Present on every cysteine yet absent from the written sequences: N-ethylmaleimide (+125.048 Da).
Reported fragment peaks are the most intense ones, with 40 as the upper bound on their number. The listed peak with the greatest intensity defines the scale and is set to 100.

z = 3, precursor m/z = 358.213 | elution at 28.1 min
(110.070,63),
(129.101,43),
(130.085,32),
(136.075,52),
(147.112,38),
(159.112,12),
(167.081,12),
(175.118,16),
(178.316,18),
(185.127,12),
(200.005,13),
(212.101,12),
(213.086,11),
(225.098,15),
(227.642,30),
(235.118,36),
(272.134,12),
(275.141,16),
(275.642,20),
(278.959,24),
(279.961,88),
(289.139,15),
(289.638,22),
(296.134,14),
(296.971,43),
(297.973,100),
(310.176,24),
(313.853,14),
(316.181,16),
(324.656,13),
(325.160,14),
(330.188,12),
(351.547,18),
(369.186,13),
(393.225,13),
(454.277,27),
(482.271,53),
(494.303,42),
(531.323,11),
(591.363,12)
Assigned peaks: 147.112 (y1) | 494.303 (y4) | 591.363 (y5) | 272.134 (b2) | 369.186 (b3) | 482.271 (b4) | 129.101 (y1-H2O) | 130.085 (y1-NH3) | 454.277 (a4) | 110.070 (imm(H))
Rank 1: DRPLPPHLK, 98%
Modified residues: none
Theoretical neutral mass: 1071.6189 Da
Share of listed intensity explained: 32%
Backbone bonds with an ion: 5 of 8
Organism: Rhodotorula toruloides
Precursor neutral mass: 1071.617 Da
Order taken from the database: D1-R2, P6-L8

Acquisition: Species in the dataset: Yarrowia lipolytica and Rhodotorula toruloides. Recorded for this sample: strain: IFO0880; material: cells; method: label-free data-dependent acquisition, Orbitrap Fusion Lumos. The proteins underwent trypsin digestion. Fragmentation by HCD.